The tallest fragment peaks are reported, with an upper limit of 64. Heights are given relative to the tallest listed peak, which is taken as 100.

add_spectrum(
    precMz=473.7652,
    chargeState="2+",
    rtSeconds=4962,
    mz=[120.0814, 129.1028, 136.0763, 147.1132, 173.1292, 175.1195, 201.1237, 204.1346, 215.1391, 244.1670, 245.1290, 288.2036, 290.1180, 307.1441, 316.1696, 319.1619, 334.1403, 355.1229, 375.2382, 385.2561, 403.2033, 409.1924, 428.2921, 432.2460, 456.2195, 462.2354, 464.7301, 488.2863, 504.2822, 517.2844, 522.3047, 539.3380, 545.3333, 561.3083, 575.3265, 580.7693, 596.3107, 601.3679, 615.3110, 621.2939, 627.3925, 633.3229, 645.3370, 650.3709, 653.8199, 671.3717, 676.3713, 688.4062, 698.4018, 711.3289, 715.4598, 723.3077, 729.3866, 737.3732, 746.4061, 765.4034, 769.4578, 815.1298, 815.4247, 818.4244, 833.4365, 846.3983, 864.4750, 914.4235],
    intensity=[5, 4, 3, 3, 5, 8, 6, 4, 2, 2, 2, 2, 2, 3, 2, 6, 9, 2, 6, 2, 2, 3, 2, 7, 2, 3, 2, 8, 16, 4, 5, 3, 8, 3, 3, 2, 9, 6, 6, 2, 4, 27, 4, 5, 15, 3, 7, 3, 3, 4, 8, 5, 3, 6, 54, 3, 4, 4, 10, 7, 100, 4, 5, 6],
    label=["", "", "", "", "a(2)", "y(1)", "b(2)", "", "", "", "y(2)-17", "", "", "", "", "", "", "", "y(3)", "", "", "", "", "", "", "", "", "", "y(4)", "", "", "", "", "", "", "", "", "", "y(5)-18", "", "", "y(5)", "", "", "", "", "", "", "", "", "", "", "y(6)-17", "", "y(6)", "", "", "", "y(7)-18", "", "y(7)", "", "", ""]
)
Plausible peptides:
  ISLEEISR (medium)
  ISLEELSR (very low)
Leucine and isoleucine cannot be told apart here.
Probably mixed in: LSAMILDGK, charge 2, m/z 474.27; its peaks: y(1) 147.1132, y(2) 204.1346, y(3) 319.1619, b(4) 403.2033, y(4) 432.2460, y(5) 545.3333, y(6) 676.3713

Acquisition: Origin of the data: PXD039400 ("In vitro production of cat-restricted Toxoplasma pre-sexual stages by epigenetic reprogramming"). Organisms in this study: Homo sapiens and Toxoplasma gondii RH. The sample: strain: RH AP2XII-1 mAID / AP2XI-2 mAID; material: infected human foreskin fibroblast cells; genotype: AP2XII-1 and AP2XI-2 conditional double knockdown (auxin-inducible degron); treatment: indole-3-acetic acid (AP2 depletion); time: 48 h; medium: DMEM with 10% fetal bovine serum. Enzyme: trypsin. The peptides were measured on Q Exactive HF.